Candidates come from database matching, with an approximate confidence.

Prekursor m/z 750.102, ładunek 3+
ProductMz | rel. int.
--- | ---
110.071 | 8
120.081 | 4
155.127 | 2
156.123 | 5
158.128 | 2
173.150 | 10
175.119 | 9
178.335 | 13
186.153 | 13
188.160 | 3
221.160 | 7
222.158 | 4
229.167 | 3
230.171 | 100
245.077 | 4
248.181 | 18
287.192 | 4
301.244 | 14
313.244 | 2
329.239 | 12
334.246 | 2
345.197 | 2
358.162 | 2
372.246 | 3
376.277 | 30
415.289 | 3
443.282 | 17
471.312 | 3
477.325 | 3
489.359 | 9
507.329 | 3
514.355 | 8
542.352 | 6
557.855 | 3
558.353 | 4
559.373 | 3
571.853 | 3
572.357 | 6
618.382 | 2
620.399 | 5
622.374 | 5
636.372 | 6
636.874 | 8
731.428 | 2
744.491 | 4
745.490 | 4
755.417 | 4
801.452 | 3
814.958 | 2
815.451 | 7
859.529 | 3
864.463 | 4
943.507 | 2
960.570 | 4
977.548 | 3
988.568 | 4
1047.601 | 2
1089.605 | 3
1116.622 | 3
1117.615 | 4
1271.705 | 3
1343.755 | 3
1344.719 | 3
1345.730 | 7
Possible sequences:
- [+229.1629]-VNVK[+229.1629]NEEIDEMIK[+229.1629] | 99%
Matched intensity: 53%
Bonds covered: 10 of 12
Observed mass: 2247.284 Da
Order not shown by the fragments: K4-N5, D9-E10
Peaks accounted for: 230.171: tag ion, 301.244: a1, 329.239: b1, 358.162: internal EID, 376.277: y1, 415.289: a2, 443.282: b2, 489.359: y2, 507.329: b5^2, 514.355: a3, 542.352: b3, 571.853: b6^2, 620.399: y3, 636.372: b7^2, 636.874: b7^2 13C, 731.428: y4-H2O, 814.958: b10^2, 864.463: y5, 977.548: y6

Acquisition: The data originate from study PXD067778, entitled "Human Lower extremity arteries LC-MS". Source organism: Homo sapiens. The sample: material: lower extremity artery. The protease used was trypsin. Instrument: TripleTOF 5600 (fragmentation by HCD).